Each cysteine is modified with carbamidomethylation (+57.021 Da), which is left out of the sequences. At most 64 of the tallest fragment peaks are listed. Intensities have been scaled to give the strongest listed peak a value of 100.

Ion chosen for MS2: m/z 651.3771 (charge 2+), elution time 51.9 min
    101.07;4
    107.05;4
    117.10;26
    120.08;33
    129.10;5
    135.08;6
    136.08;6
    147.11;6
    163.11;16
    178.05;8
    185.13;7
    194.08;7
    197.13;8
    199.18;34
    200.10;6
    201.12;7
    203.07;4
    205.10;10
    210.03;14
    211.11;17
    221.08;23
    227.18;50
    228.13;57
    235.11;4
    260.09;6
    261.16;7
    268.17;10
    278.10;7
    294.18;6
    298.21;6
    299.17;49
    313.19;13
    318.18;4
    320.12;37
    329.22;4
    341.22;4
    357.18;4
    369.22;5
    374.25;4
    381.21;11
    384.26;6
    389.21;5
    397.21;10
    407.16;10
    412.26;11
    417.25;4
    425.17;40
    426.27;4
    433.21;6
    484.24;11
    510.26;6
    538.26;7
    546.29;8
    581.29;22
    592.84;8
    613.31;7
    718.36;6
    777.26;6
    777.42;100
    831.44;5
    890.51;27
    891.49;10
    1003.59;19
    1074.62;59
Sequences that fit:
1. VQALLPVAESFK (0.99)
Modified residues: none; Molecular formula: C61H100N14O17; Calculated mass: 1300.7391 Da; Error: +0.4 ppm; Intensity explained: 65%; Bonds covered: 9 of 11; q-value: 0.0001; Residues whose order the peaks leave open: V1-Q2, P6-V7
Peak annotations: Imm-Q = 101.07, Imm-F = 120.08, y1-H2O = 129.10, y1 = 147.11, AL internal = 185.13, PV internal = 197.13, LL-CO internal = 199.18, QA internal = 200.10, b2-NH3 = 211.11, LL internal = 227.18, b2 = 228.13, SF internal = 235.11, PVA internal = 268.17, y2 = 294.18, ALL internal = 298.21, b3 = 299.17, QAL internal = 313.19, y3 = 381.21, a4 = 384.26, y7²⁺ = 389.21, PVAE internal = 397.21, b4 = 412.26, QALL internal = 426.27, PVAES internal = 484.24, y4 = 510.26, y5 = 581.29, y11-H2O²⁺ = 592.84, y7 = 777.42, y8 = 890.51, y9 = 1003.59, y10 = 1074.62

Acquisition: Cleavage enzyme: trypsin. Mass spectrometer: Q Exactive. Fragmentation method: HCD.